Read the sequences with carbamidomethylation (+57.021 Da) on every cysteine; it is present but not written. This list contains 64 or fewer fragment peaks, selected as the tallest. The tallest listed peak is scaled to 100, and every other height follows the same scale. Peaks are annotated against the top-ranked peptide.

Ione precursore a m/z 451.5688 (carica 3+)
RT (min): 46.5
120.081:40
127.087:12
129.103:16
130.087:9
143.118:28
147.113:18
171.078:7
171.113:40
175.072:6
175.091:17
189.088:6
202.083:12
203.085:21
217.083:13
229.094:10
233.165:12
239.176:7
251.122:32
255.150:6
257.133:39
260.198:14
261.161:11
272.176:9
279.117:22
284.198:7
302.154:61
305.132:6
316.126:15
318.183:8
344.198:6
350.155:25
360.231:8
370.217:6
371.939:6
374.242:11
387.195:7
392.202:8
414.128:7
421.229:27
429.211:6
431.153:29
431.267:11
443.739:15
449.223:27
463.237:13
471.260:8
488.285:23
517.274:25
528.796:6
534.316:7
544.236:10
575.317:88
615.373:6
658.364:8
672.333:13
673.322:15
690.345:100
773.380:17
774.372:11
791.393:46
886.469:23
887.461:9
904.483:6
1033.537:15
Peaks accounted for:
ion	m/z
F immonium	120.08
y1-H2O	129.10
y1-NH3	130.09
a2	143.12
y1	147.11
b2	171.11
int(AM-CO)	175.09
int(TD-CO)	189.09
int(SN)	202.08
int(AM)	203.09
int(TD)	217.08
int(NN)	229.09
int(FL-CO)	233.17
int(MF-CO)	251.12
y2	260.20
int(FL)	261.16
int(MF)	279.12
b3	302.15
int(SNN)	316.13
int(AMF)	350.16
y3	374.24
y7-H2O++	387.20
int(MFL)	392.20
a4	421.23
int(SNNI)	429.21
int(DSNN)	431.15
y8-H2O++	443.74
b4	449.22
int(AMFL)	463.24
y4-NH3	471.26
y4	488.29
y9-H2O++	517.27
y5	575.32
y6-H2O	672.33
y6-NH3	673.32
y6	690.35
y7-H2O	773.38
y7-NH3	774.37
y7	791.39
y8-H2O	886.47
y8	904.48
y9-H2O	1033.54
Likeliest peptide: VAMFLTDSNNIK (prob. 99%)
Modifications: none | Formula: C59H97N15O19S | Theoretical neutral mass: 1351.6806 Da | Precursor mass error: +2.9 ppm | Source protein: Lysine--tRNA ligase (KARS1, Q15046) | Position in protein: 554-565 | Taxon: Homo sapiens | Neutral mass: 1351.685 Da | Order not fixed by the main ion series: V1-A2

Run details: Sample organism: Homo sapiens. Digestion of the proteins employed trypsin. Peptides were fragmented with HCD.